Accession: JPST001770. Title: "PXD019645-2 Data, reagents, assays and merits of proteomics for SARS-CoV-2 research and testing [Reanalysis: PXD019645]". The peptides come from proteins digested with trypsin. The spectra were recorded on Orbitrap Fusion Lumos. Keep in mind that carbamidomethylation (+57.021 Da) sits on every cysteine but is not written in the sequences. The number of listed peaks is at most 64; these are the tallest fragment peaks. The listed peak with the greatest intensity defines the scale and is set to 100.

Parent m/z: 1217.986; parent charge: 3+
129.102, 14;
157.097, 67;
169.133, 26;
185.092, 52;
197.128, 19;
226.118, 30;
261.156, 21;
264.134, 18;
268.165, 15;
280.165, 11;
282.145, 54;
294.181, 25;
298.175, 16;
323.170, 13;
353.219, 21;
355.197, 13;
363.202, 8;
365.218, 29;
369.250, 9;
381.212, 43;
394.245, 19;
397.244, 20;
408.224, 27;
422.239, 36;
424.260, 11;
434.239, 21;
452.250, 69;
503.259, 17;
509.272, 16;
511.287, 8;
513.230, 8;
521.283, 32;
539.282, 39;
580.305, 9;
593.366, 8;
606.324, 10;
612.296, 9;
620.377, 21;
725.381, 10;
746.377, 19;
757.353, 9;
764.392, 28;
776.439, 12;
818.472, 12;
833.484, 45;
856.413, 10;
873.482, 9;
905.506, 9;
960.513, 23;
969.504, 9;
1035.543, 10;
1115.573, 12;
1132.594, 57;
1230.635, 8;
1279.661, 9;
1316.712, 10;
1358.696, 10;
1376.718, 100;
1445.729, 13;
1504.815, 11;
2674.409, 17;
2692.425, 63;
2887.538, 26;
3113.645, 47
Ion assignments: 129.102 y1-H2O+; 157.097 a2+; 169.133 int PV-CO; 185.092 b2+; 197.128 int PV; 226.118 int PGA; 261.156 y2+; 264.134 b3-H2O+; 268.165 int PVA; 280.165 int PSL-H2O; 282.145 b3+; 294.181 int PPV; 298.175 int PSL; 323.170 int PGAP; 353.219 a4+; 355.197 int PVAS; 363.202 b4-H2O+; 365.218 int PPVA; 369.250 int GVVL; 381.212 b4+; 397.244 int VPSL; 408.224 y3+; 422.239 int PGAPV; 434.239 b5-H2O+; 452.250 b5+; 509.272 y10-H2O++; 511.287 a6+; 513.230 int PSDGGV; 539.282 b6+; 593.366 int PVPSLV; 620.377 y5+; 746.377 b9-H2O+; 764.392 b9+; 833.484 y8+; 960.513 b11+; 1035.543 y10+; 1115.573 y11-NH3+; 1132.594 y11+; 1279.661 y12+; 1358.696 y13-H2O+; 1376.718 y13+; 1504.815 y14+; 2674.409 y26-H2O+; 2692.425 y26+; 3113.645 y31+
Call: SPPVASPGAPVPSLVSFSAGLTQKPFPSDGGVVLFNK
Match confidence: highly likely, 90%
Lower-ranked matches: none in contention
PTMs: none | Explained intensity: 84% | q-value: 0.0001 | Measured neutral mass: 3650.936 Da | Residues the ladder does not order: S1-P2, P7-A9, P10-V11, P12-Q23, S28-D29, G30-V32, V33-L34, N36-K37